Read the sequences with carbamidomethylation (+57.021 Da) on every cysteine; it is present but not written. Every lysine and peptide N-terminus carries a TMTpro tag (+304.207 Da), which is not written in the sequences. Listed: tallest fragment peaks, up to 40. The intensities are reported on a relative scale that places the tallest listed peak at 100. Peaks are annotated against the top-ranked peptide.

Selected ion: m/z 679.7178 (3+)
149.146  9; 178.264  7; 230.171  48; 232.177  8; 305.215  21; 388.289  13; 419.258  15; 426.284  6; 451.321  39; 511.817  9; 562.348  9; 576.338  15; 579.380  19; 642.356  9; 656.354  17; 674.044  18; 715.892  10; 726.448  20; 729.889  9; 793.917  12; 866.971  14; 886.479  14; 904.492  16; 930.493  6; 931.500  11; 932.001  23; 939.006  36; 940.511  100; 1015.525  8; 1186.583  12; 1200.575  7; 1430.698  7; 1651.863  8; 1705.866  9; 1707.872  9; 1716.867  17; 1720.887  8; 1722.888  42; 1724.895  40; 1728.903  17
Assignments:
- 305.215: tag ion
- 419.258: b1
- 426.284: b2^2
- 451.321: y1
- 511.817: b4^2
- 562.348: y2-NH3
- 576.338: b5^2
- 579.380: y2
- 656.354: b6^2
- 674.044: parent-NH3^3
- 726.448: y3
- 729.889: b7^2
- 793.917: b8^2
- 886.479: y4
- 1015.525: y5
- 1186.583: y7
Peptide: NKGNECFQK (99%)
Mods: only the fixed ones; Elemental formula: C70[13C]21H148N18[15N]6O25S; Bonds covered: 7 of 8; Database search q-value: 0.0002; Taxon: Mus musculus; Neutral mass: 2036.132 Da; Order not shown by the fragments: G3-N4

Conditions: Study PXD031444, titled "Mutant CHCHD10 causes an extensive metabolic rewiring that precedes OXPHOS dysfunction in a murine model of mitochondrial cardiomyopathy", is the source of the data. The sample was prepared from Mus musculus. Sample details: material: heart. Enzymatic digestion was performed using trypsin. Data were collected with HCD fragmentation on Orbitrap Fusion Lumos.